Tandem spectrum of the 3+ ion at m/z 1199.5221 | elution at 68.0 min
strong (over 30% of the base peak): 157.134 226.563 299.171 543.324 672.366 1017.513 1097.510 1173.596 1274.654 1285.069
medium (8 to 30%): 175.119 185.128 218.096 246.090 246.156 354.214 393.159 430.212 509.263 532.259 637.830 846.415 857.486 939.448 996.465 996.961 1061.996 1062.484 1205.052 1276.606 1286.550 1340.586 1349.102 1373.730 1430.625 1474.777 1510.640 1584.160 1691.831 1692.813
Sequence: ALNMFC(cam)YQC(cam)SQAMNGEGC(cam)TVTGVC(cam)GKEPTVAR
Assignment confidence: firm
Modifications: carbamidomethylation on C6, carbamidomethylation on C9, carbamidomethylation on C18 and carbamidomethylation on C24; Calculated monoisotopic mass: 3595.5445 Da; Intensity explained: 86%; Bonds covered: 23 of 31; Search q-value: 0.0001; From protein: Hydroxylamine reductase (hcp, H9UDV4); Observed mass: 3595.544 Da
Annotation: y1 +R 175.119, y2 +A 246.156, y5 +PTV 543.324, y6 +E 672.366, y8 +GK 857.486, y9 +C(cam) 1017.513, y9 2+ 509.263, y11 +GV 1173.596, y12 +T 1274.654, y12 2+ 637.830, y13 +V 1373.730, y14 +T 1474.777, y16 +GC(cam) 1691.831, y16 2+ 846.415, y18 2+ +GE 939.448, y19 2+ +N 996.465, y20 2+ +M 1061.996, y21 2+ +A 1097.510, y23 2+ +SQ 1205.052, y24 2+ +C(cam) 1285.069, y25 2+ +Q 1349.102, y26 2+ +Y 1430.625, y27 2+ +C(cam) 1510.640, y28 2+ +F 1584.160, b2 +AL 185.128, b3 +N 299.171, b4 +M 430.212, y25-NH3 2+ 1340.586, a2 157.134, int(NM-CO) 218.096, int(NM) 246.090, int(NMF) 393.159, y19 2+ isotope 996.961

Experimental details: Source species: Fervidobacterium pennivorans DSM 9078. Sample details: strain: DSM 9078; genome: CP003260. Enzyme used for proteolysis: trypsin. The peptides were measured on Orbitrap Exploris 480.